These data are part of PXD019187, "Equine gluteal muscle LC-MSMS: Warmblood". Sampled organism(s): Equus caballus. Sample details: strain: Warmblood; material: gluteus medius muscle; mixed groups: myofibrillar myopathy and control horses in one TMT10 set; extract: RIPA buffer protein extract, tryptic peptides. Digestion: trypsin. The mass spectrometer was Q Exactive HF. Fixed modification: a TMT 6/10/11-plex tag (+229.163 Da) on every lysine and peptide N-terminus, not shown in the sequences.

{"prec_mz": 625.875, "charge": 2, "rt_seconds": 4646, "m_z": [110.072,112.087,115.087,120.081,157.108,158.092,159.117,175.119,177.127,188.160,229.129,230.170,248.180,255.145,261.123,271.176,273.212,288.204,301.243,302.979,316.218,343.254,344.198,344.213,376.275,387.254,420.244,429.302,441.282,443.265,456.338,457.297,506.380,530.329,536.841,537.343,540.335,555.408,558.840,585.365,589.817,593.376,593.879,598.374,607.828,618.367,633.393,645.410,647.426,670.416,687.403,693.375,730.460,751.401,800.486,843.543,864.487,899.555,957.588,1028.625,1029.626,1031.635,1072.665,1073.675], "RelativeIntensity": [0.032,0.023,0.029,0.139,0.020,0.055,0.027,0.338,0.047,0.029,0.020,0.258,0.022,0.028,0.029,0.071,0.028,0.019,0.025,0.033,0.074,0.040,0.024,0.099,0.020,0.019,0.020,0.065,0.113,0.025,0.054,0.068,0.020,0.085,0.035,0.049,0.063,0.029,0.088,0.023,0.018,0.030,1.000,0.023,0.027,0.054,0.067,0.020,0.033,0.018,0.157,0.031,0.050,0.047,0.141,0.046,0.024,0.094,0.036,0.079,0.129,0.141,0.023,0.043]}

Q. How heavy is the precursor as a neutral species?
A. Computed: 1249.735 Da. Method: (m/z − 1.00728) × 2.

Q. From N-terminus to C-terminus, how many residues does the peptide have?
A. The peptide is 8 residues long.

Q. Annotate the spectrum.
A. Imm-R-NH3 (112.087), Imm-F (120.081), y1-H2O (157.108), y1-NH3 (158.092), y1 (175.119), intact tag (230.170), y2-NH3 (271.176), y2 (288.204), a1 (316.218), b1 (344.213), a2 (429.302), b2 (457.297), b3-CH4SO (540.335), p-CH4SO++ (593.879), y5 (647.426), b4-CH4SO (687.403), y6-CH4SO (730.460), b4 (751.401), b5-CH4SO (800.486), y7-CH4SO (843.543), b5 (864.487), b6-CH4SO (899.555)

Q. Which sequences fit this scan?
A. NLM[Oxidation]FLVLR
ID confidence: almost certain

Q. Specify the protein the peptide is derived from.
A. Asparagine--tRNA ligase, cytoplasmic (NARS1, A0A3Q2GV25), residues 154 to 161.

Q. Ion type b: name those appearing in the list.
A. b1, b2, b4 and b5.